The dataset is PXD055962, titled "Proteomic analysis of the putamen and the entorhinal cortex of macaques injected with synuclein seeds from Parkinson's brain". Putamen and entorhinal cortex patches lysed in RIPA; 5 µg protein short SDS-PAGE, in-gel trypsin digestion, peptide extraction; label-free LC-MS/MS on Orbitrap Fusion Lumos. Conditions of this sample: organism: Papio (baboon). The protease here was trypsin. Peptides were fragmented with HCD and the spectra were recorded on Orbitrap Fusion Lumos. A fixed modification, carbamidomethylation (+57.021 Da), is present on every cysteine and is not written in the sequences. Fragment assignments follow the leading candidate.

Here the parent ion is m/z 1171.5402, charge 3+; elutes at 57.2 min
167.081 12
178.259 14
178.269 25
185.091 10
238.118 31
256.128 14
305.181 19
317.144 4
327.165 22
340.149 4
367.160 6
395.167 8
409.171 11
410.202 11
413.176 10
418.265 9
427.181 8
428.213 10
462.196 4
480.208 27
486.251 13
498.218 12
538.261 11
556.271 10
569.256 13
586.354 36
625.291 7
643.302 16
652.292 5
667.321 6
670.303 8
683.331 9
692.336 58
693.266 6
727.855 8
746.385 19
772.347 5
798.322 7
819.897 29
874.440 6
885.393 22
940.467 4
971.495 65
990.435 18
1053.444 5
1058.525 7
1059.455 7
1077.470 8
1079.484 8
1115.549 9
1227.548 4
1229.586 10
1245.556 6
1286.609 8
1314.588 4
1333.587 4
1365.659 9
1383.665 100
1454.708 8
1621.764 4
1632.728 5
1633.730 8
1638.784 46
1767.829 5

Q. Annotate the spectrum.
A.
- internal PS-H2O, 167.081
- internal PS, 185.091
- internal PSA-H2O, 238.118
- internal PSA, 256.128
- y3, 305.181
- internal TQS, 317.144
- internal PSAA, 327.165
- b3, 340.149
- b4-H2O, 409.171
- internal PSAPG, 410.202
- internal PGGGGS, 413.176
- y4, 418.265
- b4, 427.181
- internal PSAAT, 428.213
- b5-H2O, 480.208
- y10²⁺, 486.251
- b5, 498.218
- internal PSAATQ, 556.271
- b6, 569.256
- y6, 586.354
- b7-H2O, 652.292
- b7, 670.303
- y16-H2O²⁺, 683.331
- y16²⁺, 692.336
- y17²⁺, 727.855
- y7, 746.385
- y19²⁺, 819.897
- y9, 874.440
- b9, 885.393
- y10, 971.495
- y11, 1058.525
- y12, 1115.549
- y14, 1229.586
- y15, 1286.609
- y16-H2O, 1365.659
- y16, 1383.665
- y17, 1454.708
- y19-NH3, 1621.764
- y19, 1638.784
- y20, 1767.829

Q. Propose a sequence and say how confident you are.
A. [Acetyl]-AEPSAATQSPSISSSSSGAEPSAPGGGGSPGACPALGTK (prob. 99%)

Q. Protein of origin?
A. Reticulon (RTN3, A0A2I3LIZ9, Papio anubis), residues 2 to 40.